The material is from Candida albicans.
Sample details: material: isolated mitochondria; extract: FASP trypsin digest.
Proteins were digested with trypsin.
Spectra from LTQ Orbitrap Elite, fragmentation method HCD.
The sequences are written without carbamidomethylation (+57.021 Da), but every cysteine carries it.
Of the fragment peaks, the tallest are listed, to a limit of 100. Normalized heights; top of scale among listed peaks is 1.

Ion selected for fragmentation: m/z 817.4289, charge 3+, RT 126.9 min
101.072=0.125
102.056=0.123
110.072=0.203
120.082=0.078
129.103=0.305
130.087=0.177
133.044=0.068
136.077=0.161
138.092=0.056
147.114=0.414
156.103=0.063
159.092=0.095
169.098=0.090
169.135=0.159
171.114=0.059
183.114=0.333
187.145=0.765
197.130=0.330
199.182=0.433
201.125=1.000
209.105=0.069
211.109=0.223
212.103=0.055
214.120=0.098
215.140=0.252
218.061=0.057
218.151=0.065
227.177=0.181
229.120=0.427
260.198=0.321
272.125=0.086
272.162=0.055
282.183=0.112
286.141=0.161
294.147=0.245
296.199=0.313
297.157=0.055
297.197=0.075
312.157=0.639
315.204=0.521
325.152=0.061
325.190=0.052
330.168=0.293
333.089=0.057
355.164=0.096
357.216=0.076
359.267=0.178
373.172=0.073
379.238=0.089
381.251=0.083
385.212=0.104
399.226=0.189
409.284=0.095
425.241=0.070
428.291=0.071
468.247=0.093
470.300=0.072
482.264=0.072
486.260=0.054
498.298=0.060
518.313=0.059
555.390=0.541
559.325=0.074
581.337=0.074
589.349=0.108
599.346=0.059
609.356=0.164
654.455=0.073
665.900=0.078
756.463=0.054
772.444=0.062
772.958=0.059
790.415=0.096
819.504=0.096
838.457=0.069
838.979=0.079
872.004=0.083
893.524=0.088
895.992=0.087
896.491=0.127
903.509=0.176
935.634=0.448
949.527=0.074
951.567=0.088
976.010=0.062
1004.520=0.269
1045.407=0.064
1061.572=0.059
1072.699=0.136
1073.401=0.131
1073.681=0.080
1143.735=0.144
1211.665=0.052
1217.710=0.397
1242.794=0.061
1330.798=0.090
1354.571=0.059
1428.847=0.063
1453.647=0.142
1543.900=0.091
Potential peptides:
1. EVTLGCDSCWVAHPALVPVVLK - confident
Cleavages seen: 14 of 21 | Species: Candida albicans | Observed mass: 2449.265 Da
Annotation: a2 (201.125) | b3-H2O (312.157) | y5 (555.390) | y9 (935.634) | b2 (229.120) | y1 (147.114) | y2 (260.198) | internal-VPV (296.199) | y1-H2O (129.103) | b3 (330.168) | y18++ (1004.520) | b2-H2O (211.109) | imm(H) (110.072) | y3 (359.267) | y1-NH3 (130.087) | y11 (1143.735) | y10 (1072.699) | y16++ isotope (896.491) | a1 (102.056) | internal-PAL (282.183) | internal-LVPV (409.284) | imm(W) (159.092) | y16++ (895.992) | internal-PALV (381.251) | y6 (654.455) | b5-H2O (482.264) | b4-H2O (425.241) | imm(C(cam)) (133.044) | y17++ (976.010) | y12 (1242.794) | internal-GCD (333.089) | internal-TLG (272.162)